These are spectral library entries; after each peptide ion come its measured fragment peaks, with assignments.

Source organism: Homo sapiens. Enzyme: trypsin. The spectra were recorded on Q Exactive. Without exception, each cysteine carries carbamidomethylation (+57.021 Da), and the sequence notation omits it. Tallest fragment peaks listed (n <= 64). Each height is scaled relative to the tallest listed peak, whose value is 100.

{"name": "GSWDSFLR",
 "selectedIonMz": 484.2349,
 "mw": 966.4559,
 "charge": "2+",
 "mz": [120.08,130.07,136.08,159.09,170.06,175.12,187.09,271.18,285.09,288.20,302.11,313.13,354.11,394.69,403.70,435.27,522.30,637.33,823.41],
 "intensity": [1.4,1.4,1.2,8.7,2.7,4.2,1.4,2.1,2.3,1.4,1.2,1.5,1.5,1.1,8.2,4.6,45.9,100.0,35.2],
 "ion": ["imm. F","","","imm. W","","y1","","y2-NH3","","y2","internal-WD","b3-H2O","","","y6-NH3++","y3","y4","y5","y6"]}
How sure: 99%

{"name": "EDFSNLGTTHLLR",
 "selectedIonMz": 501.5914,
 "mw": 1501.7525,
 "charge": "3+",
 "mz": [120.08,147.11,175.12,178.05,181.06,185.16,199.07,199.18,200.14,202.08,207.11,212.10,213.16,215.14,227.07,227.18,235.11,245.08,269.68,288.20,320.20,328.13,332.19,346.14,349.15,356.21,370.72,374.14,390.23,396.72,399.24,401.29,455.78,456.18,477.19,504.28,538.35,546.29,547.81,556.31,639.39,740.44,760.42,775.44,779.45,797.46,888.52,910.55],
 "intensity": [8.6,1.0,2.8,1.5,1.5,2.5,2.5,4.7,2.0,3.4,1.2,1.2,1.9,1.1,2.6,1.9,1.8,1.6,3.3,3.7,3.2,1.5,2.7,1.1,1.2,1.5,1.4,1.8,3.2,2.4,11.8,8.5,7.0,4.8,4.5,5.3,14.2,7.1,3.8,5.6,21.5,18.5,9.5,57.9,10.0,100.0,17.8,16.2],
 "ion": ["imm. F","","y1","","","","","internal-LL-CO","","internal-SN","internal-FS-CO","","","","b2-H2O","internal-LL","internal-FS","b2","y4++","y2","y5++","","","","internal-FSN","","y6++","b3-H2O","y7-H2O++","","y7++","y3","y8++","","","y9-NH3++","y4","","y10-NH3++","y10++","y5","y6","","","y7-H2O","y7","","y8"]}
How sure: 99%

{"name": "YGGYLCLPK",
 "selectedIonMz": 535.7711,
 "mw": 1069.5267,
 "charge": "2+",
 "mz": [129.10,133.04,136.08,147.04,147.11,148.08,157.10,175.12,179.05,193.10,201.12,215.14,221.09,226.15,244.17,248.07,258.11,265.12,266.08,272.12,274.12,278.11,293.11,299.06,334.18,346.18,357.25,391.20,413.18,484.32,497.28,517.28,523.23,551.23,630.37,636.32,664.32,800.42,827.50,850.45,907.47],
 "intensity": [2.9,1.4,27.1,1.1,2.5,1.8,1.2,1.5,4.7,4.7,2.9,2.7,8.4,3.1,17.7,2.5,1.6,3.0,5.9,1.1,5.4,9.0,1.6,5.6,2.5,3.3,7.4,4.5,4.0,8.8,4.6,16.5,7.6,10.8,27.9,10.0,8.2,12.8,23.5,31.2,100.0],
 "ion": ["y1-H2O","imm. C(cam)","imm. Y","","y1","","","","","a2","","","b2","y2-H2O","y2","","","","","","internal-LC","b3","","","internal-GYL","","y3","internal-GGYL","","","","y4","","","y5","","","","","y7","y8"]}
How sure: 99%

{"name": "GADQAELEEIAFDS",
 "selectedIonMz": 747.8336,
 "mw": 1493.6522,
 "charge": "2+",
 "mz": [120.08,136.08,185.13,186.04,187.07,191.12,197.13,201.09,203.07,213.09,215.14,217.10,219.11,221.08,225.12,228.13,235.11,241.08,243.13,244.09,244.17,259.09,261.12,263.10,272.17,296.16,301.19,314.17,315.13,326.17,329.15,334.14,350.13,354.17,355.13,368.15,372.18,426.16,443.21,554.22,572.24,667.31,685.32,814.36,925.39,943.40],
 "intensity": [19.5,1.3,2.4,1.8,1.0,11.3,2.1,1.8,10.8,1.4,4.0,2.1,8.5,23.1,2.1,3.3,6.9,2.3,9.7,16.1,2.6,9.0,4.1,26.8,1.3,2.0,2.1,6.8,7.0,2.4,5.0,18.7,12.5,8.6,4.0,9.2,17.1,7.0,16.9,26.5,25.7,11.6,26.3,30.2,28.6,100.0],
 "ion": ["imm. F","","internal-IA","","internal-AD","internal-AF-CO","","internal-AE","y2-H2O","","internal-EL-CO","","internal-AF","y2","internal-EL-H2O","","internal-FD-CO","internal-EE-H2O","internal-EL","b3","","internal-EE","","internal-FD","","internal-AEL-H2O","","internal-AEL","internal-ADQ","","internal-QAE","internal-AFD","y3-H2O","","b4-NH3","y3","","b5-NH3","","b6-H2O","b6","b7-H2O","b7","b8","b9-H2O","b9"]}
How sure: 99%